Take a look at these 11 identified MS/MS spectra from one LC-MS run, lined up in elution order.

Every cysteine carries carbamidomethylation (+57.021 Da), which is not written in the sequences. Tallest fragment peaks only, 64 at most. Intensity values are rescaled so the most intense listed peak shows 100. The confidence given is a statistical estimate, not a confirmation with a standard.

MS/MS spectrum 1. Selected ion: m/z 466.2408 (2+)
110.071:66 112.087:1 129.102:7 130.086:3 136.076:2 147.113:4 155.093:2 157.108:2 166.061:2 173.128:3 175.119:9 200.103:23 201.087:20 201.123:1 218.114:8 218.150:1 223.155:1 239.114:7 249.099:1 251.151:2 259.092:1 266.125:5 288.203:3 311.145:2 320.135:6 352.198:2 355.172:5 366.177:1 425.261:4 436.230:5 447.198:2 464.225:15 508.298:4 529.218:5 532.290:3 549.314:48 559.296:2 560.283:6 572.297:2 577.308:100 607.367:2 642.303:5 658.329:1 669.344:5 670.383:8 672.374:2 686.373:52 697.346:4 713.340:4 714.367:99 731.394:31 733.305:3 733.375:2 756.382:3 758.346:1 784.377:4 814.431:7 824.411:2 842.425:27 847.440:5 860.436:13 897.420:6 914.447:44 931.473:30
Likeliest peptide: RSGYLHQA
Confidence in the match: 0.98
Modified residues: none
Cleavages seen: 4 of 7
Residues the ladder does not order: R1-Y4
Peaks accounted for: b5 577.308; b6 714.367; imm H 110.071; a6 686.373; a5 549.314; precursor 931.473; b7 842.425; y2-H2O 200.103; y2-NH3 201.087; b4 464.225; y2 218.114; a7 814.431; b5-NH3 560.283; internal HQ 266.125; y3 355.172; a4 436.230; b6-NH3 697.346; imm Y 136.076; internal LH 251.151; b7-H2O 824.411; b4-NH3 447.198; b5-H2O 559.296; imm R-NH3 112.087; y7-NH3 758.346; internal LH-CO 223.155

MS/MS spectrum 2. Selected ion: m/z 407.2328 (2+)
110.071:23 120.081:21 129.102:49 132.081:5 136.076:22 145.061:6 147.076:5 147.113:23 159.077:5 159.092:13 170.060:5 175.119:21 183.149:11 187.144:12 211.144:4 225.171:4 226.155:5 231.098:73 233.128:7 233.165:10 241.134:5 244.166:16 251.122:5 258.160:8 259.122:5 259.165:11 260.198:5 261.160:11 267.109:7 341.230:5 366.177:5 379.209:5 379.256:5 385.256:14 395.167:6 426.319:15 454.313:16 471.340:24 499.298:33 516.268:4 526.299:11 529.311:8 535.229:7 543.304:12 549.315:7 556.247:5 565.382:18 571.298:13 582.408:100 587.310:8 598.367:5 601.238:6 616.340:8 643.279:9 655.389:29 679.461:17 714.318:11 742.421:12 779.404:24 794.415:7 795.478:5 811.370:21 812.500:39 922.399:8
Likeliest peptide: ASGVNPIR
Confidence in the match: 0.90
Modified residues: none
Cleavages seen: 6 of 7
Residues the ladder does not order: P6-I7
Peaks accounted for: y4 499.298; y6 655.389; y1 175.119; y3 385.256; y7 742.421; y5 598.367; b2 159.077

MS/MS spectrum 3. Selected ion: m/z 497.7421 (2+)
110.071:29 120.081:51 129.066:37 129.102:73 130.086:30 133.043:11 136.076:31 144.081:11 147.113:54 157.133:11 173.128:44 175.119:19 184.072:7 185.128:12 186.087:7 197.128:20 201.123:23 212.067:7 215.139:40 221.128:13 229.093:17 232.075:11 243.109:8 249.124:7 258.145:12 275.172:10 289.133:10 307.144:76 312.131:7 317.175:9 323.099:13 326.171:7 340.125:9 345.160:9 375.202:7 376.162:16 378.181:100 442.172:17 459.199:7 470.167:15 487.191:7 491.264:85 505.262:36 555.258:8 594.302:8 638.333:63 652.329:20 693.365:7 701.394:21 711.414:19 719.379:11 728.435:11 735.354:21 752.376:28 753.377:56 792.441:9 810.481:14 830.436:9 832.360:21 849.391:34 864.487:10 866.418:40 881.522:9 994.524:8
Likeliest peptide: GANNFLACK
Confidence in the match: 0.99
Modified residues: only the fixed ones
Cleavages seen: 7 of 8
Residues the ladder does not order: G1-A2
Peaks accounted for: y3 378.181; y4 491.264; y2 307.144; y1-H2O 129.102; y5 638.333; y1 147.113; imm F 120.081; y7 866.418; b2 129.066; y7-NH3 849.391; y1-NH3 130.086; y6 752.376; y6-NH3 735.354; internal NN 229.093; internal NNF 376.162; internal LA 185.128; imm C(cam) 133.043; internal AC 232.075; internal LA-CO 157.133; y2-H2O 289.133; b4-NH3 340.125; internal LAC 345.160; b3 243.109; internal AN 186.087; b5-NH3 487.191; internal NFL 375.202

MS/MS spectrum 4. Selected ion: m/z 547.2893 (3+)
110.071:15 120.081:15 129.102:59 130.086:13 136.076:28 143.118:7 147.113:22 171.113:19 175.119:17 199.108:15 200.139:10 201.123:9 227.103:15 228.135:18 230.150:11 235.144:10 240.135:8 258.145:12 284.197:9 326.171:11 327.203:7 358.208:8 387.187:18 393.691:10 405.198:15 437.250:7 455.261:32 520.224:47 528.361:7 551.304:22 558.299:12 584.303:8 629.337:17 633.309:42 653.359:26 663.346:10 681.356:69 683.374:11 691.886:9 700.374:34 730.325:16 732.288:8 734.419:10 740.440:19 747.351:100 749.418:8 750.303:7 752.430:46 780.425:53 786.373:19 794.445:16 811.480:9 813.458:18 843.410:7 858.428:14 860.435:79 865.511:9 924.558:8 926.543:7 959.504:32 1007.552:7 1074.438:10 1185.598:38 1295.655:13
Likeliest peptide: PTKQPEVLNIDEEK
Confidence in the match: 0.99
Modified residues: none
Cleavages seen: 10 of 13
Residues the ladder does not order: P1-T2, P5-E6
Peaks accounted for: y6 747.351; y7 860.435; b6 681.356; y1-H2O 129.102; b7 780.425; y4 520.224; a7 752.430; y5 633.309; y10 1185.598; y8 959.504; b4 455.261; a6 653.359; y1 147.113; a2 171.113; b4^2+ 228.135; y3-H2O 387.187; y6-NH3 730.325; y3 405.198; b2 199.108; internal PE 227.103; y1-NH3 130.086; y11-H2O 1295.655; y2-H2O 258.145; internal PEV 326.171; internal TK 230.150; b6-H2O 663.346; internal TKQ 358.208; y10-H2O^2+ 584.303; b3 327.203; b9 1007.552; b4-H2O 437.250; y7-NH3 843.410

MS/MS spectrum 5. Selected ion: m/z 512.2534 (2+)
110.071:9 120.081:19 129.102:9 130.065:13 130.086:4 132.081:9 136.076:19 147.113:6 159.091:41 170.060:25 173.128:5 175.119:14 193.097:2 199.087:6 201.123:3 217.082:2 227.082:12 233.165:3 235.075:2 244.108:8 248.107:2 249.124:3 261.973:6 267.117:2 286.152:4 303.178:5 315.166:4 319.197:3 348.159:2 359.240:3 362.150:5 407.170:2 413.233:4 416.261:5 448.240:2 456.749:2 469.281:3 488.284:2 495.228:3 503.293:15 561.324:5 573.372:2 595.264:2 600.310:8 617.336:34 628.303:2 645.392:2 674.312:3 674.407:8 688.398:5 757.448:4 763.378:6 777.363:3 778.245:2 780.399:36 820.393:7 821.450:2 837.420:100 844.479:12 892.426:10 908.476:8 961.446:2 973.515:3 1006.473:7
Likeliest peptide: WGYNSLQR
Confidence in the match: 0.99
Modified residues: none
Cleavages seen: 7 of 7
Residues the ladder does not order: none
Peaks accounted for: y7 837.420; imm W 159.091; y6 780.399; y5 617.336; imm Y 136.076; y4 503.293; y1 175.119; y5-NH3 600.310; b2 244.108; y7-NH3 820.393; y6-NH3 763.378; y2 303.178; internal SL-CO 173.128; y3 416.261; y2-NH3 286.152; internal NSL 315.166; internal SL 201.123; b3 407.170

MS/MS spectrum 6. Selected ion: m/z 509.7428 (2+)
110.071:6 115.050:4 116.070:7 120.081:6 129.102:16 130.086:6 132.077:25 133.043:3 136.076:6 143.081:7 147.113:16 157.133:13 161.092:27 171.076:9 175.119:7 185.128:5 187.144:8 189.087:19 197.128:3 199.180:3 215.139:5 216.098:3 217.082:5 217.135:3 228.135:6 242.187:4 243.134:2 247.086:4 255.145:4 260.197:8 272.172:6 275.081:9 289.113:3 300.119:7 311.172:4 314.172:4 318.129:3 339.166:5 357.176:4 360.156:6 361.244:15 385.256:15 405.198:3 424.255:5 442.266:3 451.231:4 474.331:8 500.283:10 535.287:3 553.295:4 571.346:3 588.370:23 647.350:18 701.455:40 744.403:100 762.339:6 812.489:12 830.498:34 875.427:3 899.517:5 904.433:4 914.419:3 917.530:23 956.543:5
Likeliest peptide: NCPFDIPR
Confidence in the match: 0.99
Modified residues: only the fixed ones
Cleavages seen: 7 of 7
Residues the ladder does not order: none
Peaks accounted for: y6 744.403; y5 647.350; y3 385.256; y4 500.283; b2 275.081; y1 175.119; imm F 120.081; internal PFD 360.156; y2 272.172; y2-NH3 255.145; a2 247.086; y7 904.433; imm C(cam) 133.043

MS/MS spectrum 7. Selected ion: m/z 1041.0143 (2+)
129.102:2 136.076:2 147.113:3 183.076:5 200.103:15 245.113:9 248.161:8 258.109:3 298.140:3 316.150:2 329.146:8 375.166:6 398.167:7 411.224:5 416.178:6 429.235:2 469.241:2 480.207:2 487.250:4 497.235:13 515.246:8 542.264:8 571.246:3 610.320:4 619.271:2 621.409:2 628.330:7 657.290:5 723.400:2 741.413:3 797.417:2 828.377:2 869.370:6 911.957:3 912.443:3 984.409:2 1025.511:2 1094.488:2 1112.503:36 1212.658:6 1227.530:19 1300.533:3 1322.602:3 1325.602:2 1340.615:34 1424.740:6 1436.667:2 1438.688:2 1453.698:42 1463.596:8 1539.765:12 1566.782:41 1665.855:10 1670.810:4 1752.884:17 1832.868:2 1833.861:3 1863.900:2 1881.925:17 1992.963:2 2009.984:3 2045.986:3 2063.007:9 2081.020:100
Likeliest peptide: AQESVIILDSRPDDMYTK
Confidence in the match: 0.99
Modified residues: none
Cleavages seen: 15 of 17
Residues the ladder does not order: S10-R11, P12-D13
Peaks accounted for: precursor 2081.020; y12 1453.698; y13 1566.782; y9 1112.503; y11 1340.615; y10 1227.530; y16 1881.925; y15 1752.884; b2 200.103; b5-H2O 497.235; b14 1539.765; y14 1665.855; y2 248.161; b3 329.146; y4 542.264; b5 515.246; b4-H2O 398.167; b6 628.330; b13 1424.740; b4 416.178; b11 1212.658; y7 869.370; y3 411.224; y5 657.290; b2-NH3 183.076; b15 1670.810; b6-H2O 610.320; a5 487.250; internal ESV-H2O 298.140; b16 1833.861; y1 147.113; b7 741.413; internal QE 258.109; y11-H2O 1322.602; y17 2009.984; internal ESV 316.150; y12-NH3 1436.667; imm Y 136.076; y1-H2O 129.102; internal ESVI 429.235; y17-NH3 1992.963; y9-H2O 1094.488; y16-H2O 1863.900; b7-H2O 723.400

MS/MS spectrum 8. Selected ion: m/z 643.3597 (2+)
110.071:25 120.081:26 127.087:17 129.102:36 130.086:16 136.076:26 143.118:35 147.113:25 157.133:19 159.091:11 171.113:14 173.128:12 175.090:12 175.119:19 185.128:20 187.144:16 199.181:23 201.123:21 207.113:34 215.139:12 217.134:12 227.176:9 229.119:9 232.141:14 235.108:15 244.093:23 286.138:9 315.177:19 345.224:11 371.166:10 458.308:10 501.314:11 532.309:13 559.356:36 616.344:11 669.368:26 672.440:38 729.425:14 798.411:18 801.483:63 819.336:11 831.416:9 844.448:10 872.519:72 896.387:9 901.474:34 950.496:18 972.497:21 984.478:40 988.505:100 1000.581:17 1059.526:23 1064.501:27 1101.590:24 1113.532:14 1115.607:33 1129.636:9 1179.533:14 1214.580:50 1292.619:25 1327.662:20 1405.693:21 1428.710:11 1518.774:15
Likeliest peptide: GIDQAEITIIGR
Confidence in the match: 0.99
Modified residues: none
Cleavages seen: 10 of 11
Residues the ladder does not order: G1-I2
Peaks accounted for: y8 872.519; y7 801.483; y6 672.440; y5 559.356; a2 143.118; y10 1115.607; y1 175.119; y9 1000.581; y2 232.141; b2 171.113; y3 345.224; y4 458.308; b3 286.138

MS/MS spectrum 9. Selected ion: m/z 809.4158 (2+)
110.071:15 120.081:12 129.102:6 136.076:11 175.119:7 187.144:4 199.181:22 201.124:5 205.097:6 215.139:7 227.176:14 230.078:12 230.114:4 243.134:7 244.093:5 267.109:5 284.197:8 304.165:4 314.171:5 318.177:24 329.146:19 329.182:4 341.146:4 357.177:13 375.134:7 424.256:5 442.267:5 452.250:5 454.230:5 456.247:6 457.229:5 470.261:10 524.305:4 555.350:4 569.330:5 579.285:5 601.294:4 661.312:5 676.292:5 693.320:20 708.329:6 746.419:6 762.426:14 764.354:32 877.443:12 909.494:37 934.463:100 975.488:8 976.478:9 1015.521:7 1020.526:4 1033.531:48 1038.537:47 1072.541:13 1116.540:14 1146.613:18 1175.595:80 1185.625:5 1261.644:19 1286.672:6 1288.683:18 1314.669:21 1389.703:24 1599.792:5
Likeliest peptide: LEAYLRPGDGIEVW
Confidence in the match: 0.90
Modified residues: none
Cleavages seen: 8 of 13
Residues the ladder does not order: L1-E2, Y4-R6, P7-D9
Peaks accounted for: b12 1314.669; b10 1072.541; imm Y 136.076; b9 1015.521; b2 243.134; a2 215.139; y1 205.097; b6 746.419; a12 1286.672; b3 314.171; b11 1185.625; y2 304.165

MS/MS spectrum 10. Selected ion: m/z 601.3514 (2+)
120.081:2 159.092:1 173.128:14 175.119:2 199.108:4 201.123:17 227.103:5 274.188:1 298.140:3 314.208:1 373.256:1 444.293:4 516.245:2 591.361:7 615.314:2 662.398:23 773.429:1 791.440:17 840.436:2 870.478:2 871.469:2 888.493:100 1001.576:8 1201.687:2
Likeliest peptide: SLLPEAFAVVR
Confidence in the match: 0.99
Modified residues: none
Cleavages seen: 9 of 10
Residues the ladder does not order: S1-L2
Peaks accounted for: y8 888.493; y6 662.398; b2 201.123; y7 791.440; a2 173.128; y9 1001.576; y5 591.361; internal PE 227.103; internal PE-CO 199.108; y4 444.293; internal PEA 298.140; y8-H2O 870.478; y1 175.119; precursor 1201.687; internal PEAFAV 615.314; imm F 120.081; internal PEAFA 516.245; y8-NH3 871.469; b3 314.208; y7-H2O 773.429; y2 274.188; y3 373.256

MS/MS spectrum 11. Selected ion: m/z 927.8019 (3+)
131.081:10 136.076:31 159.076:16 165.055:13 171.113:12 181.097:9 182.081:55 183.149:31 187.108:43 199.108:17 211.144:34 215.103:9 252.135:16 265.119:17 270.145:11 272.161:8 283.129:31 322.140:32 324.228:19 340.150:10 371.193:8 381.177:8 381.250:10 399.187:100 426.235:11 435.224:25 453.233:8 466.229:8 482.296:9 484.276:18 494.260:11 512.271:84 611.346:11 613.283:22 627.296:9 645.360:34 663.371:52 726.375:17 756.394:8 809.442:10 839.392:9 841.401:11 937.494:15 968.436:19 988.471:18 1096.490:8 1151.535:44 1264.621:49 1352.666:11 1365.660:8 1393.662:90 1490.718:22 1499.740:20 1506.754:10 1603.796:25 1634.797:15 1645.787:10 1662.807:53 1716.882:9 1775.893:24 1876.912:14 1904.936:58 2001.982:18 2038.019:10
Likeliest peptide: DVPTAEIPSLQGKDDFYIEPLLGTY
Confidence in the match: 0.90
Modified residues: none
Cleavages seen: 8 of 24
Residues the ladder does not order: D1-V2, P3-E6, I7-Y17, I18-E19, P20-L21
Peaks accounted for: internal PTAE 399.187; internal PTAEI 512.271; y1 182.081; y6 663.371; a2 187.108; y6-H2O 645.360; y3-H2O 322.140; y2 283.129; imm Y 136.076; y4-H2O 435.224; b6 613.283; internal PLL 324.228; y2-H2O 265.119; internal PTA-H2O 252.135; b17 1876.912; internal PSLQ 426.235; internal PTA 270.145; internal PLLG 381.250; y3 340.150; y18-H2O 2038.019; internal PLLGT 482.296; b2 215.103; y4 453.233; internal LGT 272.161; b5-H2O 466.229

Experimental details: Proteolysis: trypsin. The peptides were measured on Orbitrap Exploris 480.